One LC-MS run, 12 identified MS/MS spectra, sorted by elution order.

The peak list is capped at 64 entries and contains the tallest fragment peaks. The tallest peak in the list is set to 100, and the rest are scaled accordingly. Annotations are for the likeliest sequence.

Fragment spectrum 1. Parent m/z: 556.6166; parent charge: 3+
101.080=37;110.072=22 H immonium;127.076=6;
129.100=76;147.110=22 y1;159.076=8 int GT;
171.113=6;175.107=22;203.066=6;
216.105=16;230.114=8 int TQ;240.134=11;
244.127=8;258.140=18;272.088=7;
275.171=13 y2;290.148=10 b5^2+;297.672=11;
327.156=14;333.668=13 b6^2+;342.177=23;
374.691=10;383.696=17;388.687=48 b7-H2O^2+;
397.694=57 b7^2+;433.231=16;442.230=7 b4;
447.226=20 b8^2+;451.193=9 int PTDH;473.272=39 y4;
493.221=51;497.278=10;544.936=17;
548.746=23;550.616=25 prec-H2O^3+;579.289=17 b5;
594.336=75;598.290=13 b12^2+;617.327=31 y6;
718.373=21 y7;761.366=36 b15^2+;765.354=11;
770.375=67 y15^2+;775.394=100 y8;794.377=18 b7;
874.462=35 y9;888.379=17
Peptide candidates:
#1 KPTDHSQVGTGSPTQK 99%
Modified residues: none; Calculated mass: 1666.8275 Da; Backbone bonds with an ion: 11 of 15; Species: Gallus gallus; Order taken from the database: P2-D4, G11-S12, P13-T14

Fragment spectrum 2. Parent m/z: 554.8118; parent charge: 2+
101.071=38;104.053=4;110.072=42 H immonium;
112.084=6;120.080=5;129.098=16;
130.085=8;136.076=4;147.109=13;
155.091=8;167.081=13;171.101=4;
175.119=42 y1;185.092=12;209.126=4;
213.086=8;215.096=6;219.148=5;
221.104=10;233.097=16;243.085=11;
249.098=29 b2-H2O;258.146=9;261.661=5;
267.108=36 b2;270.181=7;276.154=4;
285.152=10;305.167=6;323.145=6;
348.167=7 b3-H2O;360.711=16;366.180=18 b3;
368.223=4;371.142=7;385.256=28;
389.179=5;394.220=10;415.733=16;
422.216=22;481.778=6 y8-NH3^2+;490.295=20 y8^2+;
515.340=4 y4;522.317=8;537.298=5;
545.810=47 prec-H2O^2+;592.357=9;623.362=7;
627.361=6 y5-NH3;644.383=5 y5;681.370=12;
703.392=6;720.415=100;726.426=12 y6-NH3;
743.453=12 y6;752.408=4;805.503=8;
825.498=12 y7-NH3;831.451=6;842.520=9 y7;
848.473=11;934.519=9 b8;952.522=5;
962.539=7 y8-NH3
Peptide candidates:
#1 EHVVEALRR 90%
Modified residues: none; Calculated mass: 1107.6149 Da; Backbone bonds with an ion: 6 of 8; Species: Gallus gallus; Order taken from the database: A6-R8

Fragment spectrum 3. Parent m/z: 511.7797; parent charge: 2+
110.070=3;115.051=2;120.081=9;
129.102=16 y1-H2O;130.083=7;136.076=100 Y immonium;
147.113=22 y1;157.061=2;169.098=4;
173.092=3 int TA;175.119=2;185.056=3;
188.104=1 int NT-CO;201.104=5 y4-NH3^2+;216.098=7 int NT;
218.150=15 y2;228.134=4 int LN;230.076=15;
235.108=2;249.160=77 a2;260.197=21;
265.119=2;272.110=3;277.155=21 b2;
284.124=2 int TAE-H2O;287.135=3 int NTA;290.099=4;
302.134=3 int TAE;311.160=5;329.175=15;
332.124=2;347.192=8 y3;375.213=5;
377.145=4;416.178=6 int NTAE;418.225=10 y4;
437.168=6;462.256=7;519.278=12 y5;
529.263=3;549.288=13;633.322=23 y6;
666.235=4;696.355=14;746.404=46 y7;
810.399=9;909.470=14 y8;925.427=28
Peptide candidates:
#1 LYLNTAEAK 99%
Modified residues: none; Calculated mass: 1021.5444 Da; Backbone bonds with an ion: 8 of 8; Order taken from the database: none

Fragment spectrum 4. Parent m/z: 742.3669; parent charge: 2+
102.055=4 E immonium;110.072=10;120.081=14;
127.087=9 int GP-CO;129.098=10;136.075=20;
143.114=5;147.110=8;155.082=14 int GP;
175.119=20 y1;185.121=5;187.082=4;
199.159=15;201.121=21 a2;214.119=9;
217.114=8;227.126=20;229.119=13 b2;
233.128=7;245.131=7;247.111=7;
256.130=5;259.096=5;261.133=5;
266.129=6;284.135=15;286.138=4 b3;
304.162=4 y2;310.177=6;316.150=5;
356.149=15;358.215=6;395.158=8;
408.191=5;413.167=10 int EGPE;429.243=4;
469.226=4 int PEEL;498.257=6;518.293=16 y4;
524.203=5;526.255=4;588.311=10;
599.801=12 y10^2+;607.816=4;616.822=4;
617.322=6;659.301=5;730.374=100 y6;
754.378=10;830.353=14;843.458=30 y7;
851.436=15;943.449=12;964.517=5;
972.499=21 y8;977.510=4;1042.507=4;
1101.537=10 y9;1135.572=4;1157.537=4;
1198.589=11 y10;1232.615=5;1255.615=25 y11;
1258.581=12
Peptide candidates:
#1 VEGPEELPDTLER 99%
Modified residues: none; Calculated mass: 1482.7202 Da; Backbone bonds with an ion: 9 of 12; Species: Gallus gallus; Order taken from the database: V1-E2, P8-D9, T10-L11

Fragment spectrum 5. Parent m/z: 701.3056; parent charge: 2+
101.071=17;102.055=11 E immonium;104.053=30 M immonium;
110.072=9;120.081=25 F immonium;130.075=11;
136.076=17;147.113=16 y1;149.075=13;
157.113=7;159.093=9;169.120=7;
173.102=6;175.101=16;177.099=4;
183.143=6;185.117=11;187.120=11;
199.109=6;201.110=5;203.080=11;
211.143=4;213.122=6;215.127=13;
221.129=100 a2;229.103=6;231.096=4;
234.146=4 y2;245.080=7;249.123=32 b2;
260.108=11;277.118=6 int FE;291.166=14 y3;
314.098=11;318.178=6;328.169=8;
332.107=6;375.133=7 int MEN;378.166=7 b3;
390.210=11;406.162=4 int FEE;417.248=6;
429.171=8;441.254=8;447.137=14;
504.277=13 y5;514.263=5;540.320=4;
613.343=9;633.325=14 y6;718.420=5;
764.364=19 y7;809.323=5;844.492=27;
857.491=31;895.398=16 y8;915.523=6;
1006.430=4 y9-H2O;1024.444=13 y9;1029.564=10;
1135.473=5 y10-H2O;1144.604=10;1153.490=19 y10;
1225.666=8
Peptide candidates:
#1 TFEEMMENVGSK 99%
Modified residues: none; Calculated mass: 1400.5952 Da; Backbone bonds with an ion: 9 of 11; Species: Gallus gallus; Order taken from the database: T1-F2, N8-V9

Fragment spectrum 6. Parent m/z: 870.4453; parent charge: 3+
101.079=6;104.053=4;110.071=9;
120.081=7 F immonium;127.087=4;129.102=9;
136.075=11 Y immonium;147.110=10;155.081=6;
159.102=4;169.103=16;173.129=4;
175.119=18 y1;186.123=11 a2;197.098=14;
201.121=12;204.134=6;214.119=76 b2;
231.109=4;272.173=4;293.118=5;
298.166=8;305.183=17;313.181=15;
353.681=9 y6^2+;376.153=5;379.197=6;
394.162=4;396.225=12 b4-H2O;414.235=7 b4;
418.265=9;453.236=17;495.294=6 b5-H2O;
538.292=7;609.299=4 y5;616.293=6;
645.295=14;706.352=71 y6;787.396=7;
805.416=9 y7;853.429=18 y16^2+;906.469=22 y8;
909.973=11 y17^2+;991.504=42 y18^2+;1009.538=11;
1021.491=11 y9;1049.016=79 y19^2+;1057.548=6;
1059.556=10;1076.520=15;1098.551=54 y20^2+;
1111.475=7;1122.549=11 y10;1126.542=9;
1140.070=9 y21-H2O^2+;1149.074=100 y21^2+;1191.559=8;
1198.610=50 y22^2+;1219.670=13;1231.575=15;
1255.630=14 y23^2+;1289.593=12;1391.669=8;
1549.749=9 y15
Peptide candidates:
#1 VNVTVDYIRPASTATDTVPAFSER 99%
Modified residues: none; Calculated mass: 2608.3133 Da; Backbone bonds with an ion: 16 of 23; Species: Gallus gallus; Order taken from the database: P10-A14, A20-E23

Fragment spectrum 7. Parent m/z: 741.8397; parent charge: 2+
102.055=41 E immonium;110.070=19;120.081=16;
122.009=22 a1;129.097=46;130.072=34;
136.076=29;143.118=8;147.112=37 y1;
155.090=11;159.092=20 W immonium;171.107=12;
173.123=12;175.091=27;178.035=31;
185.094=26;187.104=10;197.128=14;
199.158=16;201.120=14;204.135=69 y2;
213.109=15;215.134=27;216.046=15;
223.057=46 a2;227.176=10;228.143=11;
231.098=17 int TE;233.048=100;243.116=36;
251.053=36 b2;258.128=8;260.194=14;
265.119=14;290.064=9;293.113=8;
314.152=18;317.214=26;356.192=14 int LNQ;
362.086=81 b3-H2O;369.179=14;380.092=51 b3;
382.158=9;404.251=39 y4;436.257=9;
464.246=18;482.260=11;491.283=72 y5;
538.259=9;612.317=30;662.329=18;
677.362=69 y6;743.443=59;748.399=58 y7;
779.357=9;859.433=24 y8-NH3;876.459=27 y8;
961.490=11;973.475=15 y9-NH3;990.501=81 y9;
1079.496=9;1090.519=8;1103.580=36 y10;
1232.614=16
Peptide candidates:
#1 C(+45.99)TELNQAWSSLGK 99%
Modified residues: methylthio (MMTS) blocking on C1; Calculated mass: 1481.6643 Da; Backbone bonds with an ion: 10 of 12; Species: Gallus gallus; Order taken from the database: C1-T2, S10-L11

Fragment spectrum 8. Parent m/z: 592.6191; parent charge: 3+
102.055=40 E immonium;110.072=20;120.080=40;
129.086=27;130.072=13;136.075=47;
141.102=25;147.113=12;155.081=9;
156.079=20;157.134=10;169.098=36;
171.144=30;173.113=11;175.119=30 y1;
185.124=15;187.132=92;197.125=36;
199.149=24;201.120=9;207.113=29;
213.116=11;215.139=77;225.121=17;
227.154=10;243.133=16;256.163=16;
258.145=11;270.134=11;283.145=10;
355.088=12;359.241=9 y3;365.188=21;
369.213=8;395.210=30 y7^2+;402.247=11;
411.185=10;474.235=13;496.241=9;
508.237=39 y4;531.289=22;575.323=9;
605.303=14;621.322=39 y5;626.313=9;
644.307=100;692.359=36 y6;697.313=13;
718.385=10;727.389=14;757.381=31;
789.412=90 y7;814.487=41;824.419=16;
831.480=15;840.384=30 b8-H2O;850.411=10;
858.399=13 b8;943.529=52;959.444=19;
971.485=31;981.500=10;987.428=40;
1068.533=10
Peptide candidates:
#1 AGDREDITEPAIC(+45.99)ALR 90%
Modified residues: methylthio (MMTS) blocking on C13; Calculated mass: 1774.8342 Da; Backbone bonds with an ion: 7 of 15; Order taken from the database: A1-T8, A14-L15

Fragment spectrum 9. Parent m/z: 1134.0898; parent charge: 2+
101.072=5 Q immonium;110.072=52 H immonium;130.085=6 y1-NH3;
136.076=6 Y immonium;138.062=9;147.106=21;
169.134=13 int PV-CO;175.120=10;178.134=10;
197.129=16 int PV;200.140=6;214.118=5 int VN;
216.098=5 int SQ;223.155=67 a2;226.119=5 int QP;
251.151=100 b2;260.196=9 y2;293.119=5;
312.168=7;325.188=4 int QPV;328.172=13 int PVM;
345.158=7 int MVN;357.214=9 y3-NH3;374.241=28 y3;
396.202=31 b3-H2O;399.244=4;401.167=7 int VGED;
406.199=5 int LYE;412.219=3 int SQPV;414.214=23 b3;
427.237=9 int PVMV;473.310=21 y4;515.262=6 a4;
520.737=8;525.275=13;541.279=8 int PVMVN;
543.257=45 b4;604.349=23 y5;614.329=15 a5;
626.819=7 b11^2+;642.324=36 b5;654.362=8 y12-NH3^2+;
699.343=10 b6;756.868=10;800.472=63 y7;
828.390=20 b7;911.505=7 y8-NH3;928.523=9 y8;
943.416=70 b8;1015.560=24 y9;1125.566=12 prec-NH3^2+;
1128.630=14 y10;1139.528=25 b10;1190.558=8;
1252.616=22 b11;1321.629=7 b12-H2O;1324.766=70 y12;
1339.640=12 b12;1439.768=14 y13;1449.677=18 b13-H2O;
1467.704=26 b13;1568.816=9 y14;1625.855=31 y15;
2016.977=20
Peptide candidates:
#1 HLYEVGEDPVLSQPVMVNLK 99%
Modified residues: none; Calculated mass: 2266.1668 Da; Backbone bonds with an ion: 15 of 19; Species: Gallus gallus; Order taken from the database: H1-L2, P9-V10, P14-V15, L19-K20

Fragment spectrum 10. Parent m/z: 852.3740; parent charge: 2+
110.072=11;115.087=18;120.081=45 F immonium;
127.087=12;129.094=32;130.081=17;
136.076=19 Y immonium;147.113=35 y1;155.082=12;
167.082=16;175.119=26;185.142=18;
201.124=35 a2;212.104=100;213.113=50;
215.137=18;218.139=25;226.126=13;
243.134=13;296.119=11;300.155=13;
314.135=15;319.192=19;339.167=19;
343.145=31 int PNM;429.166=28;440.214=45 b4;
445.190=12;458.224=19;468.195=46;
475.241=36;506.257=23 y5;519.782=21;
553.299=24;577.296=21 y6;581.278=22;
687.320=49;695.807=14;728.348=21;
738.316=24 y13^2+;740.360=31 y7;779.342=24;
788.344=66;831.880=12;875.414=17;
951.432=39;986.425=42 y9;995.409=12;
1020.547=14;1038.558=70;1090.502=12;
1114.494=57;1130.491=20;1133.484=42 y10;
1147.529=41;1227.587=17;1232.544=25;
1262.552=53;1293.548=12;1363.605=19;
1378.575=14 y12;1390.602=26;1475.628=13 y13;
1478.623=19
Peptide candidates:
#1 DIPNMFMDYAGSQSK 99%
Modified residues: none; Calculated mass: 1702.7331 Da; Backbone bonds with an ion: 9 of 14; Species: Gallus gallus; Order taken from the database: D1-I2, M7-D8, G11-S14

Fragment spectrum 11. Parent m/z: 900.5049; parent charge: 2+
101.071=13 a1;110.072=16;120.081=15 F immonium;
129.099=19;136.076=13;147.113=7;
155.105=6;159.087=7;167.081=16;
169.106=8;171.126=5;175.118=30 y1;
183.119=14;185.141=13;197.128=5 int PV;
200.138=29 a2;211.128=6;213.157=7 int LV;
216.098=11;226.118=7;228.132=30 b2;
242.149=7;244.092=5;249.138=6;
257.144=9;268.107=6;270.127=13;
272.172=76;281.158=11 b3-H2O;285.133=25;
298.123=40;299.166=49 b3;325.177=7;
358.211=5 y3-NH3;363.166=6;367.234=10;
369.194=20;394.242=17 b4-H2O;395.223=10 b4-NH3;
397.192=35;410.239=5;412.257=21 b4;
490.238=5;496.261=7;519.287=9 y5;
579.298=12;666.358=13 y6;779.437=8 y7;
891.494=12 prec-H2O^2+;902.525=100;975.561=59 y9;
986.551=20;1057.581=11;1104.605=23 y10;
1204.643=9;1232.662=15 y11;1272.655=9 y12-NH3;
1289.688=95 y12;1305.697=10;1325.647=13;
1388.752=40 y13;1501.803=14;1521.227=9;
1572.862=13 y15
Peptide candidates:
#1 QVALVGQEPVLFSGSIR 99%
Modified residues: none; Calculated mass: 1798.9941 Da; Backbone bonds with an ion: 11 of 16; Order taken from the database: Q1-V2, P9-V10, S13-I16

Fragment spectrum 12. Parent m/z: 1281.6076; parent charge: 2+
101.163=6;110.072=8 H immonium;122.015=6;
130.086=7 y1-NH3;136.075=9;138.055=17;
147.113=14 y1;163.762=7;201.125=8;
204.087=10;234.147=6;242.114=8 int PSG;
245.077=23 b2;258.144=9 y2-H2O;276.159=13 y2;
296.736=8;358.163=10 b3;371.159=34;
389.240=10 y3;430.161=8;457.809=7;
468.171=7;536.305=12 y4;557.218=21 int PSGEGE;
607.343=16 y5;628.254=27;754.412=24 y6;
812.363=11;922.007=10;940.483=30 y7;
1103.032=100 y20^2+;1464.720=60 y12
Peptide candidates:
#1 EDIPSGEGEAIATSQHWFAFLEK 90%
Modified residues: none; Calculated mass: 2561.2074 Da; Backbone bonds with an ion: 10 of 22; Species: Gallus gallus; Order taken from the database: E1-D2, P4-I11, A12-H16

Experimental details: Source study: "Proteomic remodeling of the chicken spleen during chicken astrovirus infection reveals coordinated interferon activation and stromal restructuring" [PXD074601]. Sample origin: Gallus gallus. Spleen homogenized in SDS buffer, FASP digestion with trypsin/LysC after TCEP reduction and MMTS alkylation; nanoAcquity UPLC RP-18 160 min gradient, Q Exactive, data-dependent top-12 MS/MS, label-free quantification. Experimental condition: strain: specific-pathogen-free White Leghorn; material: spleen; time: 4 days post-infection. For digestion, trypsin was used. For these measurements the instrument was Q Exactive.